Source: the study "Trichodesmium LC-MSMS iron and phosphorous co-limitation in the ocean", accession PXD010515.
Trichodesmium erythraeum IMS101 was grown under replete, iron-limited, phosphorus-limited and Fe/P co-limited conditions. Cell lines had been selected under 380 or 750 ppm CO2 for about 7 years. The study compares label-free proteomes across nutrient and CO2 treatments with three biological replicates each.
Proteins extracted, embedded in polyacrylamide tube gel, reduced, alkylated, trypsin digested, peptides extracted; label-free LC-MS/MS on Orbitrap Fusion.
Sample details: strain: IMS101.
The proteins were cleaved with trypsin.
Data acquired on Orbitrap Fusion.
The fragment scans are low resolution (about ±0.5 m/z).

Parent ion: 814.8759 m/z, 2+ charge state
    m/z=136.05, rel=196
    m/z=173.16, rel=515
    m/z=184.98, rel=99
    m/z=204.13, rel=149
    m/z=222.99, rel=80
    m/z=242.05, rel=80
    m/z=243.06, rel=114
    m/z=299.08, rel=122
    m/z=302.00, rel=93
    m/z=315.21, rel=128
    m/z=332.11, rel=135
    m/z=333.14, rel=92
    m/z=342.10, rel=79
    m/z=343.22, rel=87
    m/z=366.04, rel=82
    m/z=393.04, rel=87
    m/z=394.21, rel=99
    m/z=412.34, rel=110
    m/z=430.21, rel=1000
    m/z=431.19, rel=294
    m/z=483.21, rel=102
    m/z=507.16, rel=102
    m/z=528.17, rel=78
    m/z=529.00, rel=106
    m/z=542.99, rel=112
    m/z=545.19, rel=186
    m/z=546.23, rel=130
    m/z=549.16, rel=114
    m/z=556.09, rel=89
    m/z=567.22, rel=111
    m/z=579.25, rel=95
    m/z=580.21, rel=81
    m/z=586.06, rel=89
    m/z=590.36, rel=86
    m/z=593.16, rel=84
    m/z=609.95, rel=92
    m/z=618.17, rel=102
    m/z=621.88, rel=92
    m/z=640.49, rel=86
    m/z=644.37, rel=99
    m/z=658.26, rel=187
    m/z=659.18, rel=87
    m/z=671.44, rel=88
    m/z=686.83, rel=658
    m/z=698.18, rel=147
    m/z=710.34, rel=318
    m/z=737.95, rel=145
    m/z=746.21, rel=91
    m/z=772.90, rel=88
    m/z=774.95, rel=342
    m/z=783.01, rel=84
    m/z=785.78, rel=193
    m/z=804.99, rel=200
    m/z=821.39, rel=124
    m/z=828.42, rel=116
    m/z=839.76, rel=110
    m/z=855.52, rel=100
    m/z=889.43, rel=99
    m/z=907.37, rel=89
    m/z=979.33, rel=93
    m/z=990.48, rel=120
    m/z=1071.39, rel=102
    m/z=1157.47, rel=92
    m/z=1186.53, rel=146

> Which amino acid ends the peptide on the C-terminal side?
Lysine, written K.

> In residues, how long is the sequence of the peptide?
Residue count: 14.

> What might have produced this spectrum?
  SINQDSYYIDPEGK: secure

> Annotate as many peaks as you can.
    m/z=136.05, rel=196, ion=imm Y
    m/z=173.16, rel=515, ion=a2
    m/z=184.98, rel=99, ion=unknown
    m/z=204.13, rel=149, ion=y2
    m/z=222.99, rel=80, ion=unknown
    m/z=242.05, rel=80, ion=unknown
    m/z=243.06, rel=114, ion=unknown
    m/z=299.08, rel=122, ion=unknown
    m/z=302.00, rel=93, ion=unknown
    m/z=315.21, rel=128, ion=b3
    m/z=332.11, rel=135, ion=unknown
    m/z=333.14, rel=92, ion=y3
    m/z=342.10, rel=79, ion=unknown
    m/z=343.22, rel=87, ion=unknown
    m/z=366.04, rel=82, ion=unknown
    m/z=393.04, rel=87, ion=unknown
    m/z=394.21, rel=99, ion=unknown
    m/z=412.34, rel=110, ion=unknown
    m/z=430.21, rel=1000, ion=y4
    m/z=431.19, rel=294, ion=y4 iso1
    m/z=483.21, rel=102, ion=unknown
    m/z=507.16, rel=102, ion=unknown
    m/z=528.17, rel=78, ion=y5-NH3
    m/z=529.00, rel=106, ion=unknown
    m/z=542.99, rel=112, ion=unknown
    m/z=545.19, rel=186, ion=y5
    m/z=546.23, rel=130, ion=unknown
    m/z=549.16, rel=114, ion=unknown
    m/z=556.09, rel=89, ion=unknown
    m/z=567.22, rel=111, ion=unknown
    m/z=579.25, rel=95, ion=unknown
    m/z=580.21, rel=81, ion=unknown
    m/z=586.06, rel=89, ion=unknown
    m/z=590.36, rel=86, ion=unknown
    m/z=593.16, rel=84, ion=unknown
    m/z=609.95, rel=92, ion=unknown
    m/z=618.17, rel=102, ion=unknown
    m/z=621.88, rel=92, ion=unknown
    m/z=640.49, rel=86, ion=unknown
    m/z=644.37, rel=99, ion=unknown
    m/z=658.26, rel=187, ion=y6
    m/z=659.18, rel=87, ion=y6 iso1
    m/z=671.44, rel=88, ion=unknown
    m/z=686.83, rel=658, ion=unknown
    m/z=698.18, rel=147, ion=unknown
    m/z=710.34, rel=318, ion=unknown
    m/z=737.95, rel=145, ion=unknown
    m/z=746.21, rel=91, ion=unknown
    m/z=772.90, rel=88, ion=unknown
    m/z=774.95, rel=342, ion=unknown
    m/z=783.01, rel=84, ion=unknown
    m/z=785.78, rel=193, ion=unknown
    m/z=804.99, rel=200, ion=unknown
    m/z=821.39, rel=124, ion=y7
    m/z=828.42, rel=116, ion=unknown
    m/z=839.76, rel=110, ion=unknown
    m/z=855.52, rel=100, ion=unknown
    m/z=889.43, rel=99, ion=unknown
    m/z=907.37, rel=89, ion=unknown
    m/z=979.33, rel=93, ion=unknown
    m/z=990.48, rel=120, ion=unknown
    m/z=1071.39, rel=102, ion=y9
    m/z=1157.47, rel=92, ion=unknown
    m/z=1186.53, rel=146, ion=y10

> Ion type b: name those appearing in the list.
b3.